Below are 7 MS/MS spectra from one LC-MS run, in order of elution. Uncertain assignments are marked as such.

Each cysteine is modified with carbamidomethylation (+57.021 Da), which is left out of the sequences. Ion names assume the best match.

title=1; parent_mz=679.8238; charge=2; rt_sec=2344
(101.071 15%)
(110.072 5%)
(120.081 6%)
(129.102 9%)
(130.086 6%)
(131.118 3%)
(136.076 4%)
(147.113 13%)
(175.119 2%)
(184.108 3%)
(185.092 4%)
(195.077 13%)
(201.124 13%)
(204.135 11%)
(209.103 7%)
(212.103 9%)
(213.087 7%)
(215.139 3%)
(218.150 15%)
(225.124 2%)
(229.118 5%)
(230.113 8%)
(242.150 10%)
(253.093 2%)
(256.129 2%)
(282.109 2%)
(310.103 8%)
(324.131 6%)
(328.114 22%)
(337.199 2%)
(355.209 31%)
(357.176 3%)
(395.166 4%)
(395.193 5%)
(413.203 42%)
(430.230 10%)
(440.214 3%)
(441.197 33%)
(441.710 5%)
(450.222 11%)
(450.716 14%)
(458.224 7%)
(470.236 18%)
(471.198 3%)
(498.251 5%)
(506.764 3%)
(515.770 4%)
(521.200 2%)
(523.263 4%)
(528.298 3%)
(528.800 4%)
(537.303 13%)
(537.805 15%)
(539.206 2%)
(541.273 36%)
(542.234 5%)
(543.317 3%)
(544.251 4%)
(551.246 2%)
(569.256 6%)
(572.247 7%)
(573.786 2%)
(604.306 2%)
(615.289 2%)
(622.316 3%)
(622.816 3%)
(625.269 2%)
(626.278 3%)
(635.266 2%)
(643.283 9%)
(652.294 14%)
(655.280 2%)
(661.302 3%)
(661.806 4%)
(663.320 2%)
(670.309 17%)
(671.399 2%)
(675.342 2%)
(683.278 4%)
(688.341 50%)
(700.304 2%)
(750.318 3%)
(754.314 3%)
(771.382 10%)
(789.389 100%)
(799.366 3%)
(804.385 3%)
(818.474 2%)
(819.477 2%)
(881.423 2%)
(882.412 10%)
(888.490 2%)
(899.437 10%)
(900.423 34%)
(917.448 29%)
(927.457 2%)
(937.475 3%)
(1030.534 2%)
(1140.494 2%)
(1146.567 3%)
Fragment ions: nothing assigned
First choice: unidentified

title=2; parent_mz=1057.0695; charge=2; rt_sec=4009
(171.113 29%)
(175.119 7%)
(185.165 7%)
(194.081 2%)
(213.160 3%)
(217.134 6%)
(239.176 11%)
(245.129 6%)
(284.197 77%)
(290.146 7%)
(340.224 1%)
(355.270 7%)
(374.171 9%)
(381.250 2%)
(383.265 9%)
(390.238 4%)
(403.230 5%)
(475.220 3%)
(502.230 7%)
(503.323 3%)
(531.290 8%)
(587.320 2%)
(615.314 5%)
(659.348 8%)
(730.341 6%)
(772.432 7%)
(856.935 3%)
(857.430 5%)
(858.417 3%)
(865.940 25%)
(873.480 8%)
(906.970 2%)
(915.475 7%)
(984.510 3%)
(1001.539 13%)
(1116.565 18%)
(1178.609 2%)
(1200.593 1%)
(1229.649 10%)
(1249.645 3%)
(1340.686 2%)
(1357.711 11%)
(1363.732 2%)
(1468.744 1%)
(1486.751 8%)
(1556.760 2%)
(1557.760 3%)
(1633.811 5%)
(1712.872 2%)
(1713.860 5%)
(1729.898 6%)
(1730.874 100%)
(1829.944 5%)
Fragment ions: nothing assigned
First choice: unknown

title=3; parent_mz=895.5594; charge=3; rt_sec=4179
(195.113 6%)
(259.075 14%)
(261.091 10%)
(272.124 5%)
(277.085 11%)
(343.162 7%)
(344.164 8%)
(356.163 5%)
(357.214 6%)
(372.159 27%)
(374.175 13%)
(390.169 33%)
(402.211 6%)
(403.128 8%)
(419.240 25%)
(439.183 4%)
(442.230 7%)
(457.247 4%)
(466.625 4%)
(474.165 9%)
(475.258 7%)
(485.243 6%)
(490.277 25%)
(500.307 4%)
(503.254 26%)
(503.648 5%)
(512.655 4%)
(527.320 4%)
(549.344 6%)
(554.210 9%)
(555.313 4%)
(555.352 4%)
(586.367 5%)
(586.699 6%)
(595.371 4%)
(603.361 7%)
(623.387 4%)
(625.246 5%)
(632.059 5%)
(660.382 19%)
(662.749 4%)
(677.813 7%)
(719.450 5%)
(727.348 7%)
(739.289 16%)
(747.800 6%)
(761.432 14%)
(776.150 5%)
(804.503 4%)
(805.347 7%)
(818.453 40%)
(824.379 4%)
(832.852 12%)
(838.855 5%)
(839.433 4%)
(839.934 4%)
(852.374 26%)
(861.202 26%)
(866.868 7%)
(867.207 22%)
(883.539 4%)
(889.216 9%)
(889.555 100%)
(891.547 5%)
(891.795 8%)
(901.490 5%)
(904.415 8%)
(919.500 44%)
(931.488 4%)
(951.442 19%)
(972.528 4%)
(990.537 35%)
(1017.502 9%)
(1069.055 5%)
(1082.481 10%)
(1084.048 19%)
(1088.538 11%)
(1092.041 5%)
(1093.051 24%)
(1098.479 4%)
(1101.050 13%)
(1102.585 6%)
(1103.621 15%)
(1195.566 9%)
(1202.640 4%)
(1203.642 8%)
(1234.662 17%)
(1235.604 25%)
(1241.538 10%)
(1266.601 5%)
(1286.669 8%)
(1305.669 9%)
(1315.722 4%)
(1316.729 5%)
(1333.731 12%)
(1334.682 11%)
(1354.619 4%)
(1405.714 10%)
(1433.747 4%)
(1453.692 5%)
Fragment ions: nothing assigned
First choice: no peptide assigned
Part of the spectrum fits: EM(ox)LLPPDEDANIVMLATGTGIAPFR, charge 3, m/z 896.45; its peaks: b2 277.085, b3 390.169, y3 419.240, y4 490.277, b4 503.254, y5 603.361, y6 660.382, y7 761.432, y8 818.453, y9 919.500, y10 990.537, y11 1103.621, y12 1234.662, b11 1241.538, y13 1333.731, b12 1354.619, b13 1453.692

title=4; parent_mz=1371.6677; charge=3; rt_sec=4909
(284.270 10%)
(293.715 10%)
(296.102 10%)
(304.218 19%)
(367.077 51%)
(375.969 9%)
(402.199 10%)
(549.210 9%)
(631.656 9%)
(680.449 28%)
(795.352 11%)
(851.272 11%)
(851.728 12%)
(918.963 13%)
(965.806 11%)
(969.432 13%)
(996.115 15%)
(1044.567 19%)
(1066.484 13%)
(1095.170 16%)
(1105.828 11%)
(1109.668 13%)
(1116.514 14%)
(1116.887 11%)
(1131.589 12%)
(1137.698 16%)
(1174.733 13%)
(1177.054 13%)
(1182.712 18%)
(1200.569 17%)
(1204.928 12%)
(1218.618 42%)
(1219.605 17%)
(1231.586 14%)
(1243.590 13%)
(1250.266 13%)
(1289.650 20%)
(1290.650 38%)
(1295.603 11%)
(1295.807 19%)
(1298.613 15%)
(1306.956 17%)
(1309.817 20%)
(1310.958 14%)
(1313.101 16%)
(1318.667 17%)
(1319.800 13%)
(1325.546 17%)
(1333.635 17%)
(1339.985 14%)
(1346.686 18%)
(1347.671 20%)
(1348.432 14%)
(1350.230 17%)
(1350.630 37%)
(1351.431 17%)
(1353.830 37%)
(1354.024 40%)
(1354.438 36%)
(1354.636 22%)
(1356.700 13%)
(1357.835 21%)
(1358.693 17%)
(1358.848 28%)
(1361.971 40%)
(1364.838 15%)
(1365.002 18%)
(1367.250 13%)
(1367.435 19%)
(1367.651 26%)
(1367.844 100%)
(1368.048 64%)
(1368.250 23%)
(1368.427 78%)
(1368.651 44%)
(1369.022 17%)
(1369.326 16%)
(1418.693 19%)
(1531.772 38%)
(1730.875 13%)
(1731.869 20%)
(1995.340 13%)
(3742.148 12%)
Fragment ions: nothing assigned
First choice: unidentified

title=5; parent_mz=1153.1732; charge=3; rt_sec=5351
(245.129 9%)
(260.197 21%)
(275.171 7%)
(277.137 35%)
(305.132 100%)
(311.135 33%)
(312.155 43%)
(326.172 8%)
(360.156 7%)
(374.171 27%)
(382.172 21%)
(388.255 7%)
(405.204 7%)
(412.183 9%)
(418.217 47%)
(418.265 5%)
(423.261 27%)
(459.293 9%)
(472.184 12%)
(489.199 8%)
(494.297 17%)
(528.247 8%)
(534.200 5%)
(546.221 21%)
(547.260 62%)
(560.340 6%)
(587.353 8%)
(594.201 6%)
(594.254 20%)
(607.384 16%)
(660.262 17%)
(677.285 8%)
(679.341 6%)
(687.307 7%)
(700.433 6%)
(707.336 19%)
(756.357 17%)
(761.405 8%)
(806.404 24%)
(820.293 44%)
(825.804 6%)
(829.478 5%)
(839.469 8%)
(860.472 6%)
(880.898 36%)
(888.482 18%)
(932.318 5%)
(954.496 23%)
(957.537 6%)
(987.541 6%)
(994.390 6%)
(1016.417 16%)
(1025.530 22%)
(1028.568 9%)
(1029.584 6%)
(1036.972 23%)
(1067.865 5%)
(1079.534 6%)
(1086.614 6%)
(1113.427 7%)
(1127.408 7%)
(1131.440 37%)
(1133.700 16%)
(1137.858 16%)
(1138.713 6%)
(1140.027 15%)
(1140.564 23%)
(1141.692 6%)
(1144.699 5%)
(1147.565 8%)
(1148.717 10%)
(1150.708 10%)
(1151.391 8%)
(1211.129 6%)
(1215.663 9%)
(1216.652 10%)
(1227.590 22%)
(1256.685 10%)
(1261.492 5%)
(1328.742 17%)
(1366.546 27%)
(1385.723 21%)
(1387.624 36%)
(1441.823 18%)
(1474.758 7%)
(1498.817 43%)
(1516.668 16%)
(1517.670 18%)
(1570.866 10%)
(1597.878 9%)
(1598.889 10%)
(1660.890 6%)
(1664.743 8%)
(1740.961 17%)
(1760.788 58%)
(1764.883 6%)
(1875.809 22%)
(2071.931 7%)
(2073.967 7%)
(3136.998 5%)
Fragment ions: nothing assigned
First choice: unassigned

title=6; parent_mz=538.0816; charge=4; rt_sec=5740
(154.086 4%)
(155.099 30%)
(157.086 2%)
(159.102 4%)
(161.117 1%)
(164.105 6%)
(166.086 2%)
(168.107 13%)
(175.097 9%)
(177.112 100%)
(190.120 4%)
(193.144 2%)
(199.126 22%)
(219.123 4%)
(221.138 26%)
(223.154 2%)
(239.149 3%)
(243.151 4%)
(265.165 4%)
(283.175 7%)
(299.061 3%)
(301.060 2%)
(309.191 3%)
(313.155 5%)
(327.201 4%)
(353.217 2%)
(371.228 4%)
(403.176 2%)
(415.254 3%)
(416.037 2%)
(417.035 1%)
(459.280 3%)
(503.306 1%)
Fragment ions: nothing assigned
First choice: no peptide assigned

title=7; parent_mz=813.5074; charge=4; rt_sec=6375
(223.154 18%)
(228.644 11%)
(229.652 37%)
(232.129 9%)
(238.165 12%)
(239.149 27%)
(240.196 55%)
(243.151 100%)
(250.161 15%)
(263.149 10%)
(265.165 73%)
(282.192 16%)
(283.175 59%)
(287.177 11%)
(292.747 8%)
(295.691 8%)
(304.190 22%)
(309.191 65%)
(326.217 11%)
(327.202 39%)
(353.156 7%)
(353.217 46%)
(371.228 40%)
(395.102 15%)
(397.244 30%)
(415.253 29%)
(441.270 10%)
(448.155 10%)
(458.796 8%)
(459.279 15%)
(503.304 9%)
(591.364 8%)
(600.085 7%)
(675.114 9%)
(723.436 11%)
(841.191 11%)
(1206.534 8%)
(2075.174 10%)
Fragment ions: nothing assigned
First choice: no reliable match

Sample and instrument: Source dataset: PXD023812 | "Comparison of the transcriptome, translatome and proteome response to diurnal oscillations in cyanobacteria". Source organism: Synechocystis sp. PCC 6803 substr. GT-I. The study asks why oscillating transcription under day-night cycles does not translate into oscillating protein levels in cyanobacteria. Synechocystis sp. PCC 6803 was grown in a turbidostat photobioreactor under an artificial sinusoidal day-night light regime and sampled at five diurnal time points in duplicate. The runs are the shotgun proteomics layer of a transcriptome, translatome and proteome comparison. Digestion protease: trypsin. Fragmentation: HCD; instrument: Q Exactive HF.